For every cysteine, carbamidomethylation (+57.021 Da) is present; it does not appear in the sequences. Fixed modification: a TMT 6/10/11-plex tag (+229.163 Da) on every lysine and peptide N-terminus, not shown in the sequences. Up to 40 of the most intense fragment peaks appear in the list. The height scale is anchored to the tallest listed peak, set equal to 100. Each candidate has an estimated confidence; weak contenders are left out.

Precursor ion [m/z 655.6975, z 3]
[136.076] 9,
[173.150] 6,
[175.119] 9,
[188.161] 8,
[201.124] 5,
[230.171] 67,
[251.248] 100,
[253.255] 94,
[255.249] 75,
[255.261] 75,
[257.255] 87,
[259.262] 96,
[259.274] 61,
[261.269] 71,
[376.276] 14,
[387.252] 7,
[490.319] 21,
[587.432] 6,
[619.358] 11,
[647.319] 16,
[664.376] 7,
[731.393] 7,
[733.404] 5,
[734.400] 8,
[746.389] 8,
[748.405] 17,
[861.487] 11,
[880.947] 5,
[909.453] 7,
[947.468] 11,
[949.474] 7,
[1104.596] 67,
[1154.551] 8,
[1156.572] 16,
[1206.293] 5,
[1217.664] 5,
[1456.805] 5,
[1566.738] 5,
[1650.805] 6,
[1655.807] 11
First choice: KADDTDIEENK (0.99)
Modifications: only the fixed ones
Elemental formula: C75[13C]12H144N17[15N]3O30
Precursor error: +1.8 ppm
Matched intensity: 21%
Backbone bonds with an ion: 7 of 10
Neutral mass: 1964.071 Da
What each peak is:
- y1, 376.276
- y2, 490.319
- y3, 619.358
- y4, 748.405
- y5, 861.487
- b1, 587.432
- b3^2, 387.252
- b6, 1104.596
- b7, 1217.664
- intact tag, 230.171

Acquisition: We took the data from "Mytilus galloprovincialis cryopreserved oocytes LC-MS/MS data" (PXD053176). Taxon: Mytilus galloprovincialis. Sample conditions: material: oocytes; multiplexed conditions: seawater control, DMSO 1.5 M, ethylene glycol 1.5 M, each cryoprotectant with flash freezing or monitored slow freezing; fraction: 2. Digestion enzyme: trypsin. The measurements were made on LTQ Orbitrap Elite.